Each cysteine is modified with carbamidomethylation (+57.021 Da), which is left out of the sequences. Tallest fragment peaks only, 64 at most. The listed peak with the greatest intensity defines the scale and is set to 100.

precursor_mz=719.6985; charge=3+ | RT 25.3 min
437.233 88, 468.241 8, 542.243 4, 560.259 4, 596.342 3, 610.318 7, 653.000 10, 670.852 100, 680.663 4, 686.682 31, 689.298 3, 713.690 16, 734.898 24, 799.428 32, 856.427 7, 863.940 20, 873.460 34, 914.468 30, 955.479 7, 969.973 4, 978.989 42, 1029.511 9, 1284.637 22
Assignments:
437.233 → y8++
542.243 → b5-H2O
560.259 → b5
653.000 → y18+++
670.852 → y13++
686.682 → y19+++
689.298 → b6
713.690 → parent-H2O+++
734.898 → y14++
799.428 → y15++
856.427 → y8-NH3
863.940 → y16++
873.460 → y8
914.468 → y17++
969.973 → y18-H2O++
978.989 → y18++
1029.511 → y19++
1284.637 → b12
Best match: VTETEEKPAALDPSSEAARR (fairly high)
Mods: none
Elemental formula: C89H149N27O35
Error: +1.3 ppm
Explained intensity: 94%
Backbone bonds with an ion: 8 of 19
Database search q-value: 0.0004
Neutral mass: 2156.074 Da
Specificity: one end was not made by the enzyme
Residues whose order the peaks leave open: P8-D12, P13-R20

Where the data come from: The sample is from Arabidopsis thaliana. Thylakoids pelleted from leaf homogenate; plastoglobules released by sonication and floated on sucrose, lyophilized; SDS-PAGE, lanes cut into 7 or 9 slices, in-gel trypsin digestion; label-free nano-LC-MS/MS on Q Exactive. The sample: strain: Col-0; time: 2.5 weeks growth; medium: soil, 16 hour photoperiod. The enzyme used for digestion was trypsin. MS/MS acquired on Q Exactive.